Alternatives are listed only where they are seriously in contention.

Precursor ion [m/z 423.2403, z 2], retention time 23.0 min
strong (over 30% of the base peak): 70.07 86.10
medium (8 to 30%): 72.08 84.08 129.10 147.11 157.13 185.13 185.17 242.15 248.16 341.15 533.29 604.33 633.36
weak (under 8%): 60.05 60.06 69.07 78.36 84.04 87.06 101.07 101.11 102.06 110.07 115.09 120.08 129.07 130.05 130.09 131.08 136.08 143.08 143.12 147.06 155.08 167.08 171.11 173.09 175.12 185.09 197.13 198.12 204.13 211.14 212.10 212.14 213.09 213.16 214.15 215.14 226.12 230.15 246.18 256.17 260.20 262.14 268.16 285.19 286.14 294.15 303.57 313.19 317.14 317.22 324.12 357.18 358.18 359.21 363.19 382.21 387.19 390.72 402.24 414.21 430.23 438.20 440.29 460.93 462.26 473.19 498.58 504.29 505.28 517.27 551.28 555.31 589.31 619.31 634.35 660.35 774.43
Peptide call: AGLAAVDTK [99%]
PTMs: none | Elemental formula: C36H64N10O13 | Error: +0.7 ppm | Share of listed intensity explained: 60% | Cleavages seen: 8 of 8 | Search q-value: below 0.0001
Peak identities: {"V immonium": 72.08, "K-NH3 immonium": 84.08, "L/I immonium": 86.10, "a2": 101.07, "K immonium": 101.11, "AA-CO internal": 115.09, "b2": 129.07, "y1-H2O": 129.10, "y1-NH3": 130.09, "AA internal": 143.08, "GL-CO internal": 143.12, "y1": 147.11, "LA-CO internal": 157.13, "GL internal": 171.11, "LA internal": 185.13, "a3": 214.15, "y2-H2O": 230.15, "b3": 242.15, "y2": 248.16, "LAA internal": 256.17, "a4": 285.19, "AVD internal": 286.14, "b4": 313.19, "AAVD internal": 357.18, "y7 2+": 359.21, "y3": 363.19, "AVDT internal": 387.19, "y4": 462.26, "y5": 533.29, "y6": 604.33, "y8": 774.43}

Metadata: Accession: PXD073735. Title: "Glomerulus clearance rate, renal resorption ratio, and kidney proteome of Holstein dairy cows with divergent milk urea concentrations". Taxonomy: Bos taurus. Experimental condition: strain: German Holstein; material: kidney cortex and medulla; medium: total mixed ration, 15% crude protein. The digesting enzyme was trypsin. The peptides were measured on Q Exactive HF.